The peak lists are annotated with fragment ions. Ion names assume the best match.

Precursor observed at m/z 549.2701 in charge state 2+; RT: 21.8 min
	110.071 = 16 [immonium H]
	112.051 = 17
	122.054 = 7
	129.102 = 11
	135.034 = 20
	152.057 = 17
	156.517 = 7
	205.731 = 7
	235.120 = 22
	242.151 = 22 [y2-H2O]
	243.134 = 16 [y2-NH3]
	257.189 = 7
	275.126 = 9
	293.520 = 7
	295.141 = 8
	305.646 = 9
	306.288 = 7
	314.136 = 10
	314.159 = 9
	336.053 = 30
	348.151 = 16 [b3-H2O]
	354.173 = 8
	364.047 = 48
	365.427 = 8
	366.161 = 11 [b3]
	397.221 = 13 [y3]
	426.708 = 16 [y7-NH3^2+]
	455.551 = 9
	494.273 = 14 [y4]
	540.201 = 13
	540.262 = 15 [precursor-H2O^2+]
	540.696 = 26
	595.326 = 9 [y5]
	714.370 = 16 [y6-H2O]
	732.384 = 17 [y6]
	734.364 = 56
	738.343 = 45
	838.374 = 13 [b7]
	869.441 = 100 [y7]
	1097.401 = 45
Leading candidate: MPHHTPHQL
Match probability: 0.99
Formula: C48H72N16O12S
Mass error: +1.8 ppm
Share of listed intensity explained: 39%
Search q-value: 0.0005
Protein match: Cyclin-K (CCNK, O75909)
Position in protein: 265-273
Protein's organism: Homo sapiens
Precursor neutral mass: 1096.526 Da
Order not shown by the fragments: M1-P2, Q8-L9

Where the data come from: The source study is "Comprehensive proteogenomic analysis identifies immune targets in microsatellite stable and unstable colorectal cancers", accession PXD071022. Taxonomy: Homo sapiens. Sample details: material: primary tumor tissue (rectum); clinical group: rectum adenocarcinoma; extract: HLA class I peptides (W6/32 immunoprecipitation). These peptides were analyzed without prior protease digestion. Instrument of acquisition: Orbitrap Ascend.